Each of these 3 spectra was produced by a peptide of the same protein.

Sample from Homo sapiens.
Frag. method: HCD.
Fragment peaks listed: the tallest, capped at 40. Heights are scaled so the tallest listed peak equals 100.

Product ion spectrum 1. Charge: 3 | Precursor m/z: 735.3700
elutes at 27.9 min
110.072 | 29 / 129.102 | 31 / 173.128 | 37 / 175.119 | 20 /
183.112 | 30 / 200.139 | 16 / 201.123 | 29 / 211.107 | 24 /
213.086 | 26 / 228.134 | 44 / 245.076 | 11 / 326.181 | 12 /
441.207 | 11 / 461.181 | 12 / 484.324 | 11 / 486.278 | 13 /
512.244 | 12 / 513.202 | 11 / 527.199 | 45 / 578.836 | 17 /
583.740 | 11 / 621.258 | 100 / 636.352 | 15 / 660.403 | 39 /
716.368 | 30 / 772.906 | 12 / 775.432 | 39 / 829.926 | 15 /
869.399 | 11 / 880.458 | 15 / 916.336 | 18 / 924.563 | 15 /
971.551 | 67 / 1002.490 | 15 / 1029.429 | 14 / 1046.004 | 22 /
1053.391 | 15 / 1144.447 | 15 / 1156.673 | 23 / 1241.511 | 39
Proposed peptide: LSDETNIC[Carbamidomethyl]N[Deamidated]GKPVDGLTTLR 0.99
Fragment assignments: {"971.551": "y9", "228.134": "internal NI", "660.403": "y6", "775.432": "y7", "173.128": "a2", "716.368": "y13++", "183.112": "b2-H2O", "201.123": "b2", "1156.673": "y11", "1046.004": "y19++", "175.119": "y1", "578.836": "y11++", "200.139": "internal NI-CO", "880.458": "y16++", "829.926": "y15++", "1002.490": "y18++", "636.352": "y12++", "486.278": "y9++", "772.906": "y14++", "461.181": "internal C[Carbamidomethyl]N[Deamidated]GK", "245.076": "internal DE"}

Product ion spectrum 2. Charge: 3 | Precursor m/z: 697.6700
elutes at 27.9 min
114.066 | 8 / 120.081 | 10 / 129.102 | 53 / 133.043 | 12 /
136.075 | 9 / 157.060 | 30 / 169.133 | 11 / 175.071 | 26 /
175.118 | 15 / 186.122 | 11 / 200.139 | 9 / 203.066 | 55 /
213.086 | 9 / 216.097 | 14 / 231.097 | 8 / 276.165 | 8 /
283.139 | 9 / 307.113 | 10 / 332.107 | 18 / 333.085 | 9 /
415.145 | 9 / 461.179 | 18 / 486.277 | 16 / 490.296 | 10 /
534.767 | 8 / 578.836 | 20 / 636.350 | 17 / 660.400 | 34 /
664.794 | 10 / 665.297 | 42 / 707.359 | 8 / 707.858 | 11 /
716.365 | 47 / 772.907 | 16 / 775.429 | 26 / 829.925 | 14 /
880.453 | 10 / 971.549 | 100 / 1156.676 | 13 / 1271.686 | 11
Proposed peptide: SDETNIC[Carbamidomethyl]N[Deamidated]GKPVDGLTTLR 0.99
Fragment assignments: {"971.549": "y9", "203.066": "b2", "716.365": "y13++", "660.400": "y6", "175.071": "a2", "775.429": "y7", "578.836": "y11++", "332.107": "b3", "461.179": "internal C[Carbamidomethyl]N[Deamidated]GK", "636.350": "y12++", "772.907": "y14++", "486.277": "y9++", "175.118": "y1", "216.097": "internal TN", "829.925": "y15++", "1156.676": "y11", "133.043": "imm(C(cam))", "1271.686": "y12", "186.122": "y3-H2O++", "707.858": "y13-NH3++", "880.453": "y16++", "490.296": "y4", "213.086": "internal ET-H2O", "415.145": "b4-H2O", "333.085": "internal C[Carbamidomethyl]N[Deamidated]G", "707.359": "y13-H2O++", "231.097": "internal ET"}

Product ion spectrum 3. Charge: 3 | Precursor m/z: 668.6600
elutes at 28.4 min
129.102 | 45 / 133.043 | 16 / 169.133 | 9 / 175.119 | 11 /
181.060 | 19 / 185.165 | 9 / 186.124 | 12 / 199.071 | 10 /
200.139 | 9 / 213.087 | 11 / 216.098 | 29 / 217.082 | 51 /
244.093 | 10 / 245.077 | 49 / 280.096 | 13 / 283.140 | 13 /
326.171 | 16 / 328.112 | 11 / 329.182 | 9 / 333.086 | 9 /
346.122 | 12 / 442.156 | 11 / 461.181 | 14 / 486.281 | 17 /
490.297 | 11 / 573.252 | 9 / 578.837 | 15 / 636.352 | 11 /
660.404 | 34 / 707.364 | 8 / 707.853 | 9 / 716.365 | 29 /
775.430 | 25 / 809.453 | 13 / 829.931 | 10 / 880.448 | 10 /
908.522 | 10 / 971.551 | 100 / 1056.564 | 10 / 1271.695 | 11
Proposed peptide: DETNIC[Carbamidomethyl]N[Deamidated]GKPVDGLTTLR 0.99
Fragment assignments: {"971.551": "y9", "217.082": "a2", "245.077": "b2", "660.404": "y6", "716.365": "y13++", "216.098": "internal TN", "775.430": "y7", "486.281": "y9++", "133.043": "imm(C(cam))", "578.837": "y11++", "461.181": "internal C[Carbamidomethyl]N[Deamidated]GK", "346.122": "b3", "186.124": "y3-H2O++", "636.352": "y12++", "490.297": "y4", "442.156": "b4-H2O", "1271.695": "y12", "175.119": "y1", "328.112": "b3-H2O", "880.448": "y16++", "829.931": "y15++", "707.853": "y13-NH3++", "333.086": "internal C[Carbamidomethyl]N[Deamidated]G", "573.252": "b5", "329.182": "internal TNI", "707.364": "y13-H2O++"}

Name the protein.
Proteoglycan 4 (PRG4, Q92954).

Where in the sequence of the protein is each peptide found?
LSDETNICNGKPVDGLTTLR (1139-1158), SDETNICNGKPVDGLTTLR (1140-1158), DETNICNGKPVDGLTTLR (1141-1158).

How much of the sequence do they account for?
1% (20 of 1404 residues).